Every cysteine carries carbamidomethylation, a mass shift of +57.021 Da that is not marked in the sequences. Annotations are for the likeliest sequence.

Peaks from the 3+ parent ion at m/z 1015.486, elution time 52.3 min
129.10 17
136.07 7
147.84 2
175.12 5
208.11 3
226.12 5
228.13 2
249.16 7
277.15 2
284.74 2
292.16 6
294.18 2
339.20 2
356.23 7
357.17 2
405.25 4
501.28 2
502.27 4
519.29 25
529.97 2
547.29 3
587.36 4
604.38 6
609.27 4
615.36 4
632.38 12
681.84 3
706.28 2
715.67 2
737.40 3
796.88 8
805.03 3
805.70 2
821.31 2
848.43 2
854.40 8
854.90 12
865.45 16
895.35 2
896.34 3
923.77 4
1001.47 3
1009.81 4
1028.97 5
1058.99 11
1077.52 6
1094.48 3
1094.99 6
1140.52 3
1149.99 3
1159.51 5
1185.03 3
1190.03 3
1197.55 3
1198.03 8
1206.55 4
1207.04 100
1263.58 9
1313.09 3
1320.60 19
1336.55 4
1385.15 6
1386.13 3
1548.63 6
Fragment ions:
175.12	y1 +R
737.40	y6
865.45	y7 +Q
1077.52	y9 +PD
1206.55	y10 +E
681.84	y11++ +R
796.88	y13++ +TE
854.40	y14++ +D
1028.97	y17++ +SFD
1094.48	y18++ +M
1207.04	y20++ +PQ
1263.58	y21++ +I
1320.60	y22++ +N
277.15	b2 +LY
405.25	b3 +K
519.29	b4 +N
632.38	b5 +I
848.43	y7-NH3
1149.99	y19-NH3++
1198.03	y20-H2O++
501.28	b4-H2O
502.27	b4-NH3
615.36	b5-NH3
1313.09	b22-H2O++
249.16	a2
604.38	a5
1009.81	precursor-NH3+++
226.12	int(PQ)
228.13	int(NI)
292.16	int(YK)
339.20	int(IPQ)
356.23	int(KNI)
706.28	int(PQMSFD)
136.07	imm Y
854.90	y14++ M+1
1094.99	y18++ M+1
Shortlist:
  LYKNIPQMSFDDTEREPDQTFSLNR: 0.99
Elemental formula: C132H202N36O45S | Calculated mass: 3043.4345 Da | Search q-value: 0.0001 | Protein's organism: Homo sapiens | Precursor neutral mass: 3043.436 Da | Stretches of unproven order: L1-Y2, P6-Q7, S9-D11, T13-E14, P17-D18, T20-N24

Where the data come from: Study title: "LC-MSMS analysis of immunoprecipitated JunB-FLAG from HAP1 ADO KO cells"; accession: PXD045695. The sample was taken from Homo sapiens. Experimental condition: strain: HAP1; material: cells; genotype: ADO knockout, transfected with JUNB-FLAG plasmid; health: chronic myelogenous leukemia derived cell line; treatment: non-targeting control siRNA; dose: 25 nM siRNA; medium: IMDM; extract: JUNB-FLAG immunoprecipitation (Flag-Trap), Arg-C digest. Tandem mass spectra were obtained on Orbitrap Eclipse by means of HCD fragmentation.